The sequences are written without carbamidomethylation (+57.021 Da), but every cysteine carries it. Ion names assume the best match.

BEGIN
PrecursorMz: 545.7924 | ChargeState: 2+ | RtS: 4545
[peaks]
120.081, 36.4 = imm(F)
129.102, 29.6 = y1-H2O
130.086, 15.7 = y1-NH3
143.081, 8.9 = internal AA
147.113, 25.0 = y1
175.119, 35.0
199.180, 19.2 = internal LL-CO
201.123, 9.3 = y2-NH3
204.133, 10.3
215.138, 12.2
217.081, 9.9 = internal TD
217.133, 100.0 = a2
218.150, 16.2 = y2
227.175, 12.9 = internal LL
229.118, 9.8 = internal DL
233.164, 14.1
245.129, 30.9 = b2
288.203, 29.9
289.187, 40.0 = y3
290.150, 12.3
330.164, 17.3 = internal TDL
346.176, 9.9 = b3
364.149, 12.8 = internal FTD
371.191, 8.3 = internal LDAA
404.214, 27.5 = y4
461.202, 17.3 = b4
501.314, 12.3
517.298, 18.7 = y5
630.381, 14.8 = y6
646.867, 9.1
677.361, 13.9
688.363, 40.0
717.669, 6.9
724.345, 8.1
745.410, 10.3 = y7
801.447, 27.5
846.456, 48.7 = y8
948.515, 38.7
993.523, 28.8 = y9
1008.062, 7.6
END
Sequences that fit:
  PFTDLLDAAK	99%
Modified residues: none; Formula: C50H79N11O16; From protein: AMP deaminase 2 (AMPD2, Q01433); Location: 179-188; Species: Homo sapiens; Precursor neutral mass: 1089.570 Da; Stretches of unproven order: none

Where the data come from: The sample analysed here came from Homo sapiens. Recorded for this sample: clinical group: histologically normal; time: adult; material: CD4+ T cells; extract: basic reversed-phase peptide fractionation; method: basic reversed-phase fractionation, LTQ Orbitrap Elite; fraction: 14. MS2 fragmentation method: HCD.